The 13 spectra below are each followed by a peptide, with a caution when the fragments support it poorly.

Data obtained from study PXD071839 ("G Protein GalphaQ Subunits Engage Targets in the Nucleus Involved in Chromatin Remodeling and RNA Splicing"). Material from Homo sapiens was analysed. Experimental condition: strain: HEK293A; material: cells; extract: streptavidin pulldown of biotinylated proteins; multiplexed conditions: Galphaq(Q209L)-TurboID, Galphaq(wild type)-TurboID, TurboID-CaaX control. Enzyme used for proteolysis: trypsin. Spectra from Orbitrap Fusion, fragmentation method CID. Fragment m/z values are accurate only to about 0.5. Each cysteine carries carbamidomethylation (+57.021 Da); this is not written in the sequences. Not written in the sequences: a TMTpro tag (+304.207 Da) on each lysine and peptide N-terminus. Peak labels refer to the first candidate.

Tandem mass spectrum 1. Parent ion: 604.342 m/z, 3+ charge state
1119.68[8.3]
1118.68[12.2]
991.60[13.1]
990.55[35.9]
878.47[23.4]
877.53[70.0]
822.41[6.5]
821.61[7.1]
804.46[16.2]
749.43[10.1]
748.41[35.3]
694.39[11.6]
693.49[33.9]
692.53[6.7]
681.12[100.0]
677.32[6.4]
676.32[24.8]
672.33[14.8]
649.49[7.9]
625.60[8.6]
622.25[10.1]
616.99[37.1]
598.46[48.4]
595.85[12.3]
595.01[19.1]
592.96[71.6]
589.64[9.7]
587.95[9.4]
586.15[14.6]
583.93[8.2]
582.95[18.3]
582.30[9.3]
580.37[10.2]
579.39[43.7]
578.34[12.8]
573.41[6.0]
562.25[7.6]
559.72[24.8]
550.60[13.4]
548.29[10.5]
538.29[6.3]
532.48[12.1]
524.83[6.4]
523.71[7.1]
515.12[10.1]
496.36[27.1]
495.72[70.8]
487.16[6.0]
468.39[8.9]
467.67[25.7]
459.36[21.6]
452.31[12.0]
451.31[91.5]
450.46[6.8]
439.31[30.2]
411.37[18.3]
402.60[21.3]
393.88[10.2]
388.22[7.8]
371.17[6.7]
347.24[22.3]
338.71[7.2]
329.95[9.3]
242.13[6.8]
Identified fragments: y1+ +K 451.31, y2+ +Q 579.39, y3+ +N 693.49, y3++ 347.24, y4+ +Q 821.61, y4++ 411.37, y5++ +L 467.67, y6++ +E 532.48, y7++ +V 582.30, b2+ +QD 548.29, b3+ +T 649.49, b4+ +V 748.41, b5+ +E 877.53, b5++ 439.31, b6+ +L 990.55, b6++ 495.72, b7+ +Q 1118.68, b7++ 559.72, b8++ +N 616.99, b9++ +Q 681.12, y4-NH3+ 804.46, precursor-H2O+++ 598.46, y1+ iso1 452.31, y2+ iso1 580.37, y3+ iso1 694.39, b4+ iso1 749.43, b5+ iso1 878.47, b6+ iso1 991.60, b7+ iso1 1119.68
Possible identities:
* QDTVELQNQK (very strong, 99%)
Formula: C65[13C]14H133N17[15N]4O26
Bonds covered: 8 of 9
Species: Homo sapiens
Measured neutral mass: 1810.004 Da

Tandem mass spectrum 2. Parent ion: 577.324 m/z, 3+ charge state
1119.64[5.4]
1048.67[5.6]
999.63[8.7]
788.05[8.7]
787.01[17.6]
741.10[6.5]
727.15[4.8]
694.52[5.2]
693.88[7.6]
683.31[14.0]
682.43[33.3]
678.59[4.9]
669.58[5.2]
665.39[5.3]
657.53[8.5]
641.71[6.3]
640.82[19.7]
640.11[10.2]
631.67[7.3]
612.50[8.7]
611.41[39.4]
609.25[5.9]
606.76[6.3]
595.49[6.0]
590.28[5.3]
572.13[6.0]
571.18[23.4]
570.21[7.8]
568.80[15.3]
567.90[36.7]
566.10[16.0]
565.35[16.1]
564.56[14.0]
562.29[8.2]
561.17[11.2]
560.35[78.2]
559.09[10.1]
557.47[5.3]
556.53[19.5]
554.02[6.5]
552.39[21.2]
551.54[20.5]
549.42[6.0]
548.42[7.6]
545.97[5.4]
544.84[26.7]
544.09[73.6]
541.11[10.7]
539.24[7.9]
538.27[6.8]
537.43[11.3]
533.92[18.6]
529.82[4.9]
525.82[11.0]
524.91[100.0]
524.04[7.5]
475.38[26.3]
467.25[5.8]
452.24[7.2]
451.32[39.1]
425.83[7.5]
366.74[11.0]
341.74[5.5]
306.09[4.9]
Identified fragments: y1+ +K 451.32, y2+ +C 611.41, y3+ +A 682.43, y3++ 341.74, b7+ 1048.67, b7++ 524.91, b8+ +A 1119.64, b8++ 560.35, b9++ +C 640.82, y3-NH3+ 665.39, b8-H2O++ 551.54, b6++ or b2-H2O+ 475.38, y1+ iso1 452.24, y2+ iso1 612.50, y3+ iso1 683.31
Possible identities:
* MGTQLNVACK (strong, 90%)
Formula: C61[13C]14H130N16[15N]4O21S2
Bonds covered: 3 of 9
Species: Homo sapiens
Measured neutral mass: 1728.950 Da

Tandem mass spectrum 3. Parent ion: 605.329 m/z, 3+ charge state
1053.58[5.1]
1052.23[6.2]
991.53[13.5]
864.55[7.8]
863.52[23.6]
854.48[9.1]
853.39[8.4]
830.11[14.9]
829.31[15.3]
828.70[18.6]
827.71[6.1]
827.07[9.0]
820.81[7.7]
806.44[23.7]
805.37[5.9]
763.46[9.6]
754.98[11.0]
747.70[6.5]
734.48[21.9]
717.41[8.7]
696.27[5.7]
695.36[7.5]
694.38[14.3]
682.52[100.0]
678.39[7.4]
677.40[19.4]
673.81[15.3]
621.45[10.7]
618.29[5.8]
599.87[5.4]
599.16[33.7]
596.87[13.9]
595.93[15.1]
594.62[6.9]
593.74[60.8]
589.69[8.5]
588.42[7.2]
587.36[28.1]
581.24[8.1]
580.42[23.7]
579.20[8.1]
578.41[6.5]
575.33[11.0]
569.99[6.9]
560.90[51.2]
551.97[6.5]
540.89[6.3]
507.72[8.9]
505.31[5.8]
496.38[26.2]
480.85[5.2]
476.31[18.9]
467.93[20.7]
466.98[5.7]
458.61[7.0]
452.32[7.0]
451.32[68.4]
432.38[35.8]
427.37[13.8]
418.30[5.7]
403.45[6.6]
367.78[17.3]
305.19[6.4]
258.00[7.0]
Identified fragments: y1+ +K 451.32, y2+ +E 580.42, y3+ +N 694.38, y5++ +QE 476.31, y6++ +E 540.89, b3+ +MAN 621.45, b4+ +I 734.48, b4++ 367.78, b5+ +E 863.52, b5++ 432.38, b6+ +Q 991.53, b6++ 496.38, b7++ +E 560.90, b9++ +NE 682.52, y3-NH3+ 677.40, y4-H2O+ 805.37, y4-NH3+ 806.44, b4-NH3+ 717.41, b7-H2O++ 551.97, precursor-H2O+++ 599.16, y1+ iso1 452.32, y2+ iso1 581.24, y3-NH3+ iso1 678.39, y3+ iso1 695.36, b5+ iso1 864.55
Possible identities:
* MANIEQENEK (very strong, 99%)
Formula: C64[13C]14H130N16[15N]4O26S
Bonds covered: 7 of 9
Species: Homo sapiens
Measured neutral mass: 1812.965 Da

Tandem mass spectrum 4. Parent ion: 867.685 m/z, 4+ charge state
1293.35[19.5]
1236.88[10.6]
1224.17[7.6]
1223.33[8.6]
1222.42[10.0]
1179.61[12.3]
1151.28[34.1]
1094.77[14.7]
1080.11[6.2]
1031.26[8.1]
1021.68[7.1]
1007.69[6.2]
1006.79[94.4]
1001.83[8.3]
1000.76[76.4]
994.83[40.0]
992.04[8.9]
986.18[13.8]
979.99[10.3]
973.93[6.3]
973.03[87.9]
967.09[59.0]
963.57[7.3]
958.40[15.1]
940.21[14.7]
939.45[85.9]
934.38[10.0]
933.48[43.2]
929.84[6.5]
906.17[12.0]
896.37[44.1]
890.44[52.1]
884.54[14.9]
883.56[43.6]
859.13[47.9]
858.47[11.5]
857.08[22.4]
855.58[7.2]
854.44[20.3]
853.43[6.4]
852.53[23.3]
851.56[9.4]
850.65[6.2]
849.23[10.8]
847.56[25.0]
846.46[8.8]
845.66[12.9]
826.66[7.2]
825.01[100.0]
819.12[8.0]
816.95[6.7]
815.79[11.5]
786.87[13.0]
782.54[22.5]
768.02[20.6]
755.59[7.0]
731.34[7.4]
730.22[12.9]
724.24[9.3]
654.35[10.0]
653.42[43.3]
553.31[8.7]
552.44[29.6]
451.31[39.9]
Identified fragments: y1+ +K 451.31, y2+ +T 552.44, y3+ +T 653.42, y4+ +E 782.54, y5+ +T 883.56, y11++ 755.59, b5+ 958.40, b13++ 979.99, b15++ +TQ 1094.77, b15+++ 730.22, b16++ +L 1151.28, b16+++ 768.02, b17++ +G 1179.61, b17+++ 786.87, b18++ +N 1236.88, b18+++ 825.01, b19++ +I 1293.35, b20+++ +T 896.37, b21+++ +E 939.45, b22+++ +T 973.03, b14-H2O++ 1021.68, y2+ iso1 553.31, y3+ iso1 654.35, y5+ iso1 884.54
Possible identities:
* QQHEMCLNHSNQFTQLGNITETTK (very strong, 99%)
Formula: C134[13C]14H237N39[15N]4O48S2
Bonds covered: 11 of 23
Species: Homo sapiens
Measured neutral mass: 3466.711 Da

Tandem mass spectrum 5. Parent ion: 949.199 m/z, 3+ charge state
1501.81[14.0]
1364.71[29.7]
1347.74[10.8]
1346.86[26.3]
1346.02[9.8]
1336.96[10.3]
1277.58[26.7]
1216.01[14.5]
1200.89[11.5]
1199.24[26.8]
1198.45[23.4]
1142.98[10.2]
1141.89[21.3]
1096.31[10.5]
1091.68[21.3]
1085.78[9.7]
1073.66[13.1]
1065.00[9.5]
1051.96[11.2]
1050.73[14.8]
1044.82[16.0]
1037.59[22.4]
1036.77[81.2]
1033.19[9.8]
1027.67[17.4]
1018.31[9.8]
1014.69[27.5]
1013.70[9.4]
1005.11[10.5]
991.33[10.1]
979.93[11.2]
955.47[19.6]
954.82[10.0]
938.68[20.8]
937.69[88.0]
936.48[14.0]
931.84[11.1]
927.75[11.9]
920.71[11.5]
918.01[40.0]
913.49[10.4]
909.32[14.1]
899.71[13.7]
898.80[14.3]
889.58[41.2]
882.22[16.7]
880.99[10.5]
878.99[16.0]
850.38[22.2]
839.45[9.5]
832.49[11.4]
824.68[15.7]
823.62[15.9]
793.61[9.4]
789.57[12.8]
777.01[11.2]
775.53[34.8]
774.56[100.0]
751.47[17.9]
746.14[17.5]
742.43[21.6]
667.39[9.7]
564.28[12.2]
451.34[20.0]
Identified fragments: y1+ +K 451.34, y2+ +I 564.28, y4+ +PL 774.56, y5+ +Y 937.69, y6+ +L 1050.73, y13++ 850.38, b3+ +QFS 667.39, b6+ +GPD 936.48, b17++ 1036.77, b19++ +PL 1141.89, b12-H2O++ 746.14, b13-H2O++ 789.57, b15-H2O++ 889.58, b17-H2O++ 1027.67, b15++ or y14-NH3++ 898.80, y15++ or b16++ 955.47, b20++ or y20-H2O++ 1198.45, y4+ iso1 775.53, y5+ iso1 938.68
Possible identities:
* QFSGPDPLSSTSSSLLYPLIK (strong, 90%)
Formula: C118[13C]14H211N25[15N]4O39
Bonds covered: 8 of 20
Species: Homo sapiens
Measured neutral mass: 2844.575 Da

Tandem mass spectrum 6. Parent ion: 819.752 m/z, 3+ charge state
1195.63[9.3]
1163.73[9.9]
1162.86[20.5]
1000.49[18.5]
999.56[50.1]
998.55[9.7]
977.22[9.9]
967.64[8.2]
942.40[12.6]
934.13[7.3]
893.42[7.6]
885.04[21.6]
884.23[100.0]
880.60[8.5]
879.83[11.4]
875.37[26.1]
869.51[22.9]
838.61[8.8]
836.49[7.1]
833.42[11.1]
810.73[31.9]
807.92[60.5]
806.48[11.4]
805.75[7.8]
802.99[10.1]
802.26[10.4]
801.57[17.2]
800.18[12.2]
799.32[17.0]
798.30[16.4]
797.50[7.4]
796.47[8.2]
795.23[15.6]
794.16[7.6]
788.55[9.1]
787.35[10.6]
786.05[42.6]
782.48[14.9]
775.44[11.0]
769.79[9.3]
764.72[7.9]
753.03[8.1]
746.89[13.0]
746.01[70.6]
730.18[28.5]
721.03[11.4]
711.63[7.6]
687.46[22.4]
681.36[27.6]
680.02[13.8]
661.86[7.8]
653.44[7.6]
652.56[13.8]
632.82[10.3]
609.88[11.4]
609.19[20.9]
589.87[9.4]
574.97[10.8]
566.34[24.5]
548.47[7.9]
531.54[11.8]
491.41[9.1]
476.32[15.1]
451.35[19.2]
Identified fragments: y1+ +K 451.35, y2+ +D 566.34, y3+ +D 681.36, y4+ +T 782.48, y5+ +S 869.51, y6+ +E 998.55, b5+ 836.49, b6+ +Y 999.56, b8+ +PV 1195.63, b9++ +Y 680.02, b11++ +TE 795.23, b12++ +S 838.61, y2-H2O+ 548.47, b11-H2O++ 786.05, b6+ iso1 1000.49
Possible identities:
* NQSTTYPVYTESTDDK (very strong, 99%)
Formula: C94[13C]14H167N21[15N]4O39
Bonds covered: 10 of 15
Species: Homo sapiens
Measured neutral mass: 2456.234 Da

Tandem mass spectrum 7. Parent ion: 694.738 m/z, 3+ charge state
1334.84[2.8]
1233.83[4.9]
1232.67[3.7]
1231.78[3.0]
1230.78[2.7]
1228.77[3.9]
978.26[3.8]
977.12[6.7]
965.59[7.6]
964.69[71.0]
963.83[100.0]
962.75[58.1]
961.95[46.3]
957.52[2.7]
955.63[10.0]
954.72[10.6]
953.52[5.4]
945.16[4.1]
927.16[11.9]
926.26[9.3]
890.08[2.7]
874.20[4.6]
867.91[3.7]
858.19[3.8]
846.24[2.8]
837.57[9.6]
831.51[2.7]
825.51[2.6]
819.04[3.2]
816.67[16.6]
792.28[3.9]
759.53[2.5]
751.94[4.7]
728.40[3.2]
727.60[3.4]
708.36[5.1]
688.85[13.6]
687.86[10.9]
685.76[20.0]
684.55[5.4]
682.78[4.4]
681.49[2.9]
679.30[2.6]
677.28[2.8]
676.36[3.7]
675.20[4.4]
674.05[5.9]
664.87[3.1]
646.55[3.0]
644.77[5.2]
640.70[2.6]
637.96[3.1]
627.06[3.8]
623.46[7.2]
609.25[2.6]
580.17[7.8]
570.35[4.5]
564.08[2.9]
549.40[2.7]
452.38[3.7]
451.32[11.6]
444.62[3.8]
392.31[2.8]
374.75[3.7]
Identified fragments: y1+ +K 451.32, y3+ +QE 708.36, y4+ +E 837.57, y9+ 1334.84, b1+ +S 392.31, b9++ 623.46, b10++ +E 687.86, b11++ +Q 751.94, b12++ +E 816.67, precursor-H2O+++ 688.85, y1+ iso1 452.38
Possible identities:
* SLSRPSSLIEQEK (strong, 90%)
Formula: C78[13C]14H158N20[15N]4O29
Bonds covered: 6 of 12
Species: Homo sapiens
Measured neutral mass: 2081.192 Da

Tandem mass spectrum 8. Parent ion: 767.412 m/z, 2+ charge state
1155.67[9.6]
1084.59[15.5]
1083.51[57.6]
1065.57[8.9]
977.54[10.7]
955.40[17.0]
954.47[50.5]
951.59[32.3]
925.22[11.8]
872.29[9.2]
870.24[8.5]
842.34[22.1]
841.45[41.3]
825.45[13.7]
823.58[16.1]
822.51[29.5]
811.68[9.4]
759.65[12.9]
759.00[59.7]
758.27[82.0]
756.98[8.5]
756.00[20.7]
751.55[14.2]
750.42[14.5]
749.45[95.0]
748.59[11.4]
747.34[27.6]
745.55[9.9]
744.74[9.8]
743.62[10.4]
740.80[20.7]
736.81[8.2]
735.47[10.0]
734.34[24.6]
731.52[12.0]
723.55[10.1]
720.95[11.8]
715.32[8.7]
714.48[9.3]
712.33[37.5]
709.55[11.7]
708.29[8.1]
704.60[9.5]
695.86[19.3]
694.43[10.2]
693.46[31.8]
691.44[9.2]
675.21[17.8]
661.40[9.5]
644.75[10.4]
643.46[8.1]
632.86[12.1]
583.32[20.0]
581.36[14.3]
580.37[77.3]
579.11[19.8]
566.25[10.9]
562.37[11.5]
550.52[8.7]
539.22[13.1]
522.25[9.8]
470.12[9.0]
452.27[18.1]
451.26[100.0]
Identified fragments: y1+ +K 451.26, y2+ +E 580.37, y3+ +L 693.46, y4+ +E 822.51, y5+ +E 951.59, b1+ +M(ox) 452.27, b2+ +M 583.32, b3+ +E 712.33, b4+ +E 841.45, b5+ +L 954.47, b6+ +E 1083.51, y2-H2O+ 562.37, y6-NH3+ or b6-H2O+ 1065.57, precursor-H2O++ 758.27, y2+ iso1 581.36, y4+ iso1 823.58, b4+ iso1 842.34, b5+ iso1 955.40, b6+ iso1 1084.59
Possible identities:
* M(ox)MEELEK (moderate, 80%)
* MM(ox)EELEK (very weak, 15%)
The doubt is over which residue is modified.
Species: Homo sapiens
Measured neutral mass: 1532.809 Da

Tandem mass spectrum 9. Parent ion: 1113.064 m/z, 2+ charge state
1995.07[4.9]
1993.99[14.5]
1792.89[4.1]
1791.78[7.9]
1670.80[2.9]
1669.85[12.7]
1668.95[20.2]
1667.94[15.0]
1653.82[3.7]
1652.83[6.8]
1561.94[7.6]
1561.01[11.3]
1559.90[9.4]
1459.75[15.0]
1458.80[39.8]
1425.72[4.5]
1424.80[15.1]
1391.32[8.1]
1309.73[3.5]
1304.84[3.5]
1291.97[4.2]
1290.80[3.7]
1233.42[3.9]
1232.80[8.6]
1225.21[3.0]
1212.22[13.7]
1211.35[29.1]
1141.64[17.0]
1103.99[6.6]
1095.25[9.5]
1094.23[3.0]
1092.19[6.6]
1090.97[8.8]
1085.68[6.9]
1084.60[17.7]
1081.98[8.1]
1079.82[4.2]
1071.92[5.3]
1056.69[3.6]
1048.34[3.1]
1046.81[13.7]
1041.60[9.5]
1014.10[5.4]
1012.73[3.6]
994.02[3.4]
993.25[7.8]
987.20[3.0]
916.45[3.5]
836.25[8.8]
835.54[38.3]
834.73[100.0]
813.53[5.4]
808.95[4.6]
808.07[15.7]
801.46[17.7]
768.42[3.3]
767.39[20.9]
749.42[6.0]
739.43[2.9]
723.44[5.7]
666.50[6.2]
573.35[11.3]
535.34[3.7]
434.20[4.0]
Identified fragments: y5+ 573.35, y7+ +LD 801.46, y8+ +D 916.45, y10+ +PQ 1141.64, y11+ +Y 1304.84, y13+ +PG 1458.80, y14+ +T 1559.90, y16+ +TM 1791.78, b1+ +E 434.20, b2+ +T 535.34, b3+ +M 666.50, b4+ +T 767.39, b7+ +PGY 1084.60, b9+ +PQ 1309.73, b10+ +D 1424.80, b12+ +LD 1652.83, b15+ +IID 1993.99, b4-H2O+ 749.42, a4+ 739.43, a7+ 1056.69, b4+ iso1 768.42, b7+ iso1 1085.68, b10+ iso1 1425.72, y13+ iso1 1459.75, y14+ iso1 1561.01, b12+ iso1 1653.82, y16+ iso1 1792.89, b15+ iso1 1995.07
Possible identities:
* ETMTPGYPQDLDIIDGR (very strong, 99%)
Formula: C90[13C]7H154N22[15N]2O33S
Bonds covered: 10 of 16
Species: Homo sapiens
Measured neutral mass: 2224.113 Da

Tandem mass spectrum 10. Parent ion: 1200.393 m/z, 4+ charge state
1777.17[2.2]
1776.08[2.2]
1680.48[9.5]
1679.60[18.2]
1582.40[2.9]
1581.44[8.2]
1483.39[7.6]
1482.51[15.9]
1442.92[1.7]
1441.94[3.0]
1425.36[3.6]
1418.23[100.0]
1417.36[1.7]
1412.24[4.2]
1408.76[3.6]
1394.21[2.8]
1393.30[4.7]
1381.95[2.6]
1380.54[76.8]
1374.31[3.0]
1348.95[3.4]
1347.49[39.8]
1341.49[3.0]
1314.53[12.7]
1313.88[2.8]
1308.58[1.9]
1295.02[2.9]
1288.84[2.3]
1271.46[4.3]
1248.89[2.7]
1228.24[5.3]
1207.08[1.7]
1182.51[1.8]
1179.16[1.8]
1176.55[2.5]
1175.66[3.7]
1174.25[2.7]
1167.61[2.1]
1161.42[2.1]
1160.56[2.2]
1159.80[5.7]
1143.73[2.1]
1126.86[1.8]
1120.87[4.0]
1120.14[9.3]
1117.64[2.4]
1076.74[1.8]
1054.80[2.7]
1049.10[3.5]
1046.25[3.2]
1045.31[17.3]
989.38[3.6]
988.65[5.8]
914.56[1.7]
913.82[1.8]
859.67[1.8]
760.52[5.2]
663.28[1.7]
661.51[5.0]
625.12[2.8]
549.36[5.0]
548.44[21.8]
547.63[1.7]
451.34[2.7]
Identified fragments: y1+ +K 451.34, y2+ +P 548.44, y3+ +L 661.51, y4+ +V 760.52, y5+ +V 859.67, y6+ +E 988.65, y7+ +E 1117.64, y10+ +PNI 1441.94, b17++ 1482.51, b19++ +PT 1581.44, b21++ +PV 1679.60, b21+++ 1120.14, b27+++ 1347.49, b23-H2O++ 1776.08, y2+ iso1 549.36, y10+ iso1 1442.92
Possible identities:
* SQKEEDEQEDLTKDMEDPTPVPNIEEVVLPK (strong, 90%)
Formula: C184[13C]28H345N41[15N]8O72S
Bonds covered: 10 of 30
Species: Homo sapiens
Measured neutral mass: 4797.543 Da

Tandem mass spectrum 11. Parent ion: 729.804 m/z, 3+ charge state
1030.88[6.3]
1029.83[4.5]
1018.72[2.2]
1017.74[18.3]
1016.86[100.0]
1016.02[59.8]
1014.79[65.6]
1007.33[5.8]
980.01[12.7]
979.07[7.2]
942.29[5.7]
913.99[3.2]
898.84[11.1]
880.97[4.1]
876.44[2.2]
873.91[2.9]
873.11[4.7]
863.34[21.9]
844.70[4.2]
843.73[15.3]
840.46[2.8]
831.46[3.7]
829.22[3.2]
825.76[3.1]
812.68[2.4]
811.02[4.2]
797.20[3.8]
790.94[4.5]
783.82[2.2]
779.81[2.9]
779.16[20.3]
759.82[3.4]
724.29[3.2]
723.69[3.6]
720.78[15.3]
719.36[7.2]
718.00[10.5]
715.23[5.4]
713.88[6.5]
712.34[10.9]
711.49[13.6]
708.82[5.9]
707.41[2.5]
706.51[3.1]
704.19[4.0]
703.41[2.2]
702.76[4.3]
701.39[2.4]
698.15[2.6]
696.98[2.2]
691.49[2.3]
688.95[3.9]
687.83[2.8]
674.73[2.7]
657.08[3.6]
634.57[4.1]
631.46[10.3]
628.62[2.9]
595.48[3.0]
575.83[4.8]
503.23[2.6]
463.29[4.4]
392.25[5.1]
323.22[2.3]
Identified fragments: y3+ +GSK 595.48, y6++ +PKK 779.16, y8++ +PA 863.34, y9++ +A 898.84, b1+ +S 392.25, b2+ +A 463.29, b4+ +PA 631.46
Possible identities:
* SAPAPKKGSK (strong, 90%)
Formula: C74[13C]28H175N17[15N]8O25
Bonds covered: 4 of 9
Measured neutral mass: 2186.390 Da

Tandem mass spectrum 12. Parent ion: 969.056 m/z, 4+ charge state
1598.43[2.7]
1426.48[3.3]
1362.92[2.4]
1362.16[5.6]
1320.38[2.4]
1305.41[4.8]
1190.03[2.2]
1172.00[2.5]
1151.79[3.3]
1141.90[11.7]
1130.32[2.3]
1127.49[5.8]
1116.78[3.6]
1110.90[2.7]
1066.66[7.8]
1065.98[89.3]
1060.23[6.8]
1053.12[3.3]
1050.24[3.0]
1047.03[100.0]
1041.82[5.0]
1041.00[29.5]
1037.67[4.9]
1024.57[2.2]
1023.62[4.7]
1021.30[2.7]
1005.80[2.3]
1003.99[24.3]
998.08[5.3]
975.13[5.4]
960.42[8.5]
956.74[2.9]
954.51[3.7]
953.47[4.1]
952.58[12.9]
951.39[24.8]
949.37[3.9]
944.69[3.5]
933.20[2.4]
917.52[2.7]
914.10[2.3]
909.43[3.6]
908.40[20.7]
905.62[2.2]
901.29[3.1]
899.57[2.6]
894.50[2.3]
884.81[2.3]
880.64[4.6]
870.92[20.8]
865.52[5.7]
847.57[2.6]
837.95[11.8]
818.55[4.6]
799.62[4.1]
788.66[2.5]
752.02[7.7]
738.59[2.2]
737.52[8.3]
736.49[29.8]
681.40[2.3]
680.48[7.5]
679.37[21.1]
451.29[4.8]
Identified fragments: y1+ +K 451.29, y3+ +PM 679.37, y4+ +G 736.49, y5+ +E 865.52, y7+ +AS 1023.62, y8+ +Q 1151.79, b10++ 880.64, b13++ +PAL 1021.30, b15++ +PD 1127.49, b18+++ +GSL 837.95, b19++ +V 1305.41, b19+++ 870.92, b21+++ +IQ 951.39, b23+++ +AS 1003.99, b24+++ +E 1047.03, b25+++ +G 1065.98, b27+++ +PM 1141.90, y5-H2O+ 847.57, b20+++ or y15-H2O++ 908.40, b24-H2O+++ or b24-NH3+++ 1041.00, y3+ iso1 680.48, y4+ iso1 737.52, y7+ iso1 1024.57
Possible identities:
* MPSRPELLVKPALPDGSLVIQASEGPMK (strong, 90%)
Formula: C155[13C]21H297N37[15N]6O48S2
Bonds covered: 11 of 27
Species: Homo sapiens
Measured neutral mass: 3872.195 Da

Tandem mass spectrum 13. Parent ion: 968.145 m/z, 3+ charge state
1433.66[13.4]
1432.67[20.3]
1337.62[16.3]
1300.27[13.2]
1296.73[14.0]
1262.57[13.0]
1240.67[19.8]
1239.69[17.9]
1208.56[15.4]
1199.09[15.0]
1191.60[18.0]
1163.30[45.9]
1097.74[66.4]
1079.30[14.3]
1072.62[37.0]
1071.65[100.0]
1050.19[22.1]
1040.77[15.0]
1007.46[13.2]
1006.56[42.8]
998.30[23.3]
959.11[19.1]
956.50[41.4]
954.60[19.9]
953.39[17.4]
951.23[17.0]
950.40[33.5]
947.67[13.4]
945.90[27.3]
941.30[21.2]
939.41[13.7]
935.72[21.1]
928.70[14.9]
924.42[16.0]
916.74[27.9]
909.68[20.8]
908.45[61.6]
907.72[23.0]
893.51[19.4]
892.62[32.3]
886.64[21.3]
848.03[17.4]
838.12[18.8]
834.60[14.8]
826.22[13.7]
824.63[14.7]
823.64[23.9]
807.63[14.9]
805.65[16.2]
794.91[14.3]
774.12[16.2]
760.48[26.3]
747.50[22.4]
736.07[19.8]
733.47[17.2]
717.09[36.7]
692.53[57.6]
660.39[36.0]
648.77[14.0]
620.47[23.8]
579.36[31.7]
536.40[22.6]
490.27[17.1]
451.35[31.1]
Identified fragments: y3+ +WER 490.27, y5+ +GL 660.39, y6+ +S 747.50, y10+ 1071.65, y10++ 536.40, y12+ +PA 1239.69, y12++ 620.47, y13+ +G 1296.73, y13++ 648.77, y14++ +S 692.53, y15++ +S 736.07, y21++ 998.30, b5+ 908.45, b8+ +PGE 1191.60, b9+ +A 1262.57, b11+ +GL 1432.67, b11++ 717.09, b16++ 916.74, b24++ 1300.27, b14-H2O++ 823.64, b16-H2O++ 907.72, y10+ iso1 1072.62, b11+ iso1 1433.66
Possible identities:
* ETEDEPGEAGLSSGPAPGGLSGLWER (strong, 90%)
Formula: C118[13C]7H193N31[15N]2O46
Bonds covered: 12 of 25
Species: Homo sapiens
Measured neutral mass: 2901.413 Da